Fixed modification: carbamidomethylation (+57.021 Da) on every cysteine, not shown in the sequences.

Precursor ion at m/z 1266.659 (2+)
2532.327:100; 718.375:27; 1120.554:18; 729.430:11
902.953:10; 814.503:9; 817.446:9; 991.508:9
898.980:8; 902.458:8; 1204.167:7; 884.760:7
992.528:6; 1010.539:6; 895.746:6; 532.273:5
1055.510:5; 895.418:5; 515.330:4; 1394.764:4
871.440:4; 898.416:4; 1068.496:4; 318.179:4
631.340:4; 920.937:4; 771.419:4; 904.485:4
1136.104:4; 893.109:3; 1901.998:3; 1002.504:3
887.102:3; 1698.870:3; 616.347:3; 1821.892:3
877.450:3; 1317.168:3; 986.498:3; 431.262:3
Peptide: AVFLGQLPGDISTLESSVSVDEIR
Conf.: 90%
Mods: none
Elemental formula: C111H182N28O39
Calculated monoisotopic mass: 2531.3119 Da
Interpreted peaks: precursor 2532.327; y6 718.375; y10 1120.554; b7 729.430; y17^2+ isotope 902.953; y7 817.446; y9 991.508; y17^2+ 902.458; y4 532.273; b14-18 1394.764; b3 318.179; y5 631.340; y8 904.485; b19 1901.998; b17-17 1698.870; b6 616.347; b4 431.262

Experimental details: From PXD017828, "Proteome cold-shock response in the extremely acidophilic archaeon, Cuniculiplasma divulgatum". The sample was obtained from Cuniculiplasma divulgatum. The study asks how the acidophilic archaeon Cuniculiplasma divulgatum responds to a short cold shock. Triplicate exponential cultures grown at 37 °C were split; one half was placed at 0 °C for 3 h while the other half stayed at 37 °C, and intracellular proteomes were compared by label-free quantification. Proteins were digested with trypsin.